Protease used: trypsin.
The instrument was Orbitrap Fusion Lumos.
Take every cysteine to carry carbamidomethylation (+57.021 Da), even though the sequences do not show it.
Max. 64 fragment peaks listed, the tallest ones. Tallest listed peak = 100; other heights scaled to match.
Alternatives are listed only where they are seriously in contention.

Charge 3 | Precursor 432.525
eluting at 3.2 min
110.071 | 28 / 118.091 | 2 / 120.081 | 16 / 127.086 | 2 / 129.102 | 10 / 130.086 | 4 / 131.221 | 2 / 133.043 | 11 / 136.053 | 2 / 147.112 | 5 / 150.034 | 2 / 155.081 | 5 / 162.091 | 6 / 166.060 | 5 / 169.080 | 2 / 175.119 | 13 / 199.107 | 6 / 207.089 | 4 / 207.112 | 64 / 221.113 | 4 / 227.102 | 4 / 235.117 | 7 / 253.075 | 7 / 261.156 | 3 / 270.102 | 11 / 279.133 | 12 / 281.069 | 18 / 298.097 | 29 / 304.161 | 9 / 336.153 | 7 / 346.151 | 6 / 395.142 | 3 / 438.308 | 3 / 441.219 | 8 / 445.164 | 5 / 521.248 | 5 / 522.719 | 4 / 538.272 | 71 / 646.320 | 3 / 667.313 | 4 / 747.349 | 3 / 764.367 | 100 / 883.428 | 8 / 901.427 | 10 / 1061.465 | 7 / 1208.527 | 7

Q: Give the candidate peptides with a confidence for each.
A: SFCHPEPHER (confidence 99%)

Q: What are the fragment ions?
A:
| m/z | ion |
|---|---|
| 110.07 | imm(H) |
| 120.08 | imm(F) |
| 133.04 | imm(C(cam)) |
| 175.12 | y1 |
| 199.11 | int(PE-CO) |
| 207.11 | a2 |
| 221.11 | y3++ |
| 227.10 | int(PE) |
| 235.12 | int(HP) |
| 270.10 | int(CH-CO) |
| 298.10 | int(CH) |
| 304.16 | y2 |
| 395.14 | b3 |
| 441.22 | y3 |
| 445.16 | int(FCH) |
| 521.25 | y4-NH3 |
| 522.72 | y8-NH3++ |
| 538.27 | y4 |
| 667.31 | y5 |
| 747.35 | y6-NH3 |
| 764.37 | y6 |
| 901.43 | y7 |
| 1061.47 | y8 |
| 1208.53 | y9 |

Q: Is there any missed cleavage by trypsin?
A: Missed sites: 0.

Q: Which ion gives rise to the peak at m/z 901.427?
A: m/z 901.427: y7, the last 7 residues (HPEPHER), charge 1+.